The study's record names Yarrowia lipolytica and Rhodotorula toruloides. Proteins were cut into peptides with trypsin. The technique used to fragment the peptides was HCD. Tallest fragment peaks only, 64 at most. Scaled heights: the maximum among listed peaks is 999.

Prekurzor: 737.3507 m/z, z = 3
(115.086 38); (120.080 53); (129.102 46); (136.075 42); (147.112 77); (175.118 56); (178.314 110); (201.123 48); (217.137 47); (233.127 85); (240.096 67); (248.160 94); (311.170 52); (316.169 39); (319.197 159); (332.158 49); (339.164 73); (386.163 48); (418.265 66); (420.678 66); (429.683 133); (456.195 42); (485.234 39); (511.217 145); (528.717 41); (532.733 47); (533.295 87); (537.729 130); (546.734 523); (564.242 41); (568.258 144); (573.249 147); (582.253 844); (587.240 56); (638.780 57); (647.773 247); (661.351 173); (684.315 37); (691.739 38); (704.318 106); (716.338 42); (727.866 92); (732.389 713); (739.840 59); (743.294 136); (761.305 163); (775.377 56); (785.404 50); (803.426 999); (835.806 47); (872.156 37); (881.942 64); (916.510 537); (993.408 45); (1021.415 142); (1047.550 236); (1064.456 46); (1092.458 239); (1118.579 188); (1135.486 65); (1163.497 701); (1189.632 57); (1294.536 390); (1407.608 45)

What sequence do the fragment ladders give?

The uncharged mass of the precursor at m/z 737.3507 (3+) is 2209.030 Da.

Take water plus a proton (19.018) as the start and read the y series from the C-terminus:
y1 147.112: +128.094 = K
y2 248.160: +101.048 = T
y3 319.197: +71.037 = A
y4 418.265: +99.068 = V
y5 533.295: +115.030 = D
y6 661.351: +128.056 = Q
y7 732.389: +71.038 = A
y8 803.426: +71.037 = A
y9 916.510: +113.084 = L/I
y10 1047.550: +131.040 = M
y11 1118.579: +71.029 = A
y12 1189.632: +71.053 = A
Delta (MH+ - last y): 1020.41 = an unread stretch

b-ion ladder, read starting at the N-terminus, from a single proton (1.007):
b 587.240: +586.233 = an unread stretch
b 761.305: +174.065 = maybe S + S
b 1021.415: +260.110 = perhaps L/I + M(+15.99), or P + Y (order unknown)
b 1092.458: +71.043 = A
b 1163.497: +71.039 = A
b 1294.536: +131.039 = M
b 1407.608: +113.072 = L/I

What the steps support is <586.233><174.065><260.110>AAMLAAQDVATK; they leave the rest open. L = Leu or Ile.

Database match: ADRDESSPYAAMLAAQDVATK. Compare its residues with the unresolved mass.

586.233 = ADRDE (calculated 586.235)
174.065 = SS (calculated 174.064)
260.110 = PY (calculated 260.116)
Calculated mass 2209.032 Da; observed 2209.030 Da.

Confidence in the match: almost certain, 99%
Peak annotations: 803.426 is y8, 582.253 is b11++, 732.389 is y7, 1163.497 is b11, 916.510 is y9, 546.734 is b10++, 1294.536 is b12, 647.773 is b12++, 1092.458 is b10, 1047.550 is y10, 1118.579 is y11, 661.351 is y6, 761.305 is b7, 319.197 is y3, 573.249 is b11-H2O++, 511.217 is b9++, 1021.415 is b9, 743.294 is b7-H2O, 429.683 is b8++, 537.729 is b10-H2O++, 704.318 is b13++, 248.160 is y2, 533.295 is y5, 147.112 is y1, 418.265 is y4, 420.678 is b8-H2O++, 1189.632 is y12, 587.240 is b5, 332.158 is PYA internal, 201.123 is y4-NH3++, 129.102 is y1-H2O, 1407.608 is b13, 136.075 is immonium Y, 316.169 is AML internal